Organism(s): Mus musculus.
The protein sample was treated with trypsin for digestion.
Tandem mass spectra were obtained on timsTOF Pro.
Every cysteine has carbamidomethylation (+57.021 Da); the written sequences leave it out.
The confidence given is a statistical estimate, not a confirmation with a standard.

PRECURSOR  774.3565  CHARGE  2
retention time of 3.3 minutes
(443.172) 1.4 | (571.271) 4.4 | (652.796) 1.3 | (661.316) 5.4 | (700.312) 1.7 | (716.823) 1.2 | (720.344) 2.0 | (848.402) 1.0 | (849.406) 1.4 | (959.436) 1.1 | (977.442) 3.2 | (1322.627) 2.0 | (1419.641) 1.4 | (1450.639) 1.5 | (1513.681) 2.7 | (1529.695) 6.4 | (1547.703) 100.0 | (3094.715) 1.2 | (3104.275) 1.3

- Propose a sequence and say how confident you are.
  PETDKEQESEVEK
Match confidence: near certain

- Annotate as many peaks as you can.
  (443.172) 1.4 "b4" | (571.271) 4.4 "b5" | (652.796) 1.3 "y11-NH3 2+" | (661.316) 5.4 "y11 2+" | (700.312) 1.7 "b6" | (716.823) 1.2 "y12-H2O 2+" | (720.344) 2.0 "y6" | (848.402) 1.0 "y7" | (849.406) 1.4 "?" | (959.436) 1.1 "y8-H2O" | (977.442) 3.2 "y8" | (1322.627) 2.0 "?" | (1419.641) 1.4 "?" | (1450.639) 1.5 "y12" | (1513.681) 2.7 "?" | (1529.695) 6.4 "?" | (1547.703) 100.0 "prec" | (3094.715) 1.2 "?" | (3104.275) 1.3 "?"

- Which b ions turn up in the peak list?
  b4, b5 and b6.

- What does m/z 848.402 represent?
  The peak at m/z 848.402 comes from y7, that is, the last 7 residues (QESEVEK), charge 1+.

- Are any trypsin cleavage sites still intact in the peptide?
  1, on the C-terminal side of K5.